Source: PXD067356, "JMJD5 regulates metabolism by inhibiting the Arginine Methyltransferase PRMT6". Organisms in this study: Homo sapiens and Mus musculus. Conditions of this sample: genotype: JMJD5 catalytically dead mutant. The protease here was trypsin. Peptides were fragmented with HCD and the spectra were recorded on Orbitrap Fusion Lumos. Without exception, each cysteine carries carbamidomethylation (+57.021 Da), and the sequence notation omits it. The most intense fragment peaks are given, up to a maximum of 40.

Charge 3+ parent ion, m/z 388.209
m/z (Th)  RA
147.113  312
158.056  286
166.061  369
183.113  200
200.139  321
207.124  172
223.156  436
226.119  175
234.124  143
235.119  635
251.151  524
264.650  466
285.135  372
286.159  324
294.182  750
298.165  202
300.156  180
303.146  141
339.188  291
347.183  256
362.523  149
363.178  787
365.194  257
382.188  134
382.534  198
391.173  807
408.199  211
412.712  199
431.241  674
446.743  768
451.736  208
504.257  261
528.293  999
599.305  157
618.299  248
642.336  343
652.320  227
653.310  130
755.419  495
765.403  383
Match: (carb)-NIHINPHFK (high)
Modified residues: carbamylation on the N-terminus | Theoretical neutral mass: 1161.6043 Da | Explained intensity: 67% | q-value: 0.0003 | Precursor neutral mass: 1161.605 Da | Residues whose order the peaks leave open: none
Marked peaks: 528.29 (y(4)) | 391.17 (b(3)-NH3) | 446.74 (y(7) 2+) | 294.18 (y(2)) | 431.24 (y(3)) | 235.12 (internal PH) | 251.15 (internal IH) | 755.42 (y(6)) | 264.65 (y(4) 2+) | 223.16 (internal IH-CO) | 285.14 (internal HF) | 642.34 (y(5)) | 147.11 (y(1)) | 158.06 (b(1)) | 504.26 (b(4)-NH3) | 365.19 (internal HIN) | 618.30 (b(5)-NH3) | 408.20 (b(3)) | 298.17 (y(7) 3+) | 382.53 (p-NH3 3+) | 207.12 (internal PH-CO) | 382.19 (internal PHF)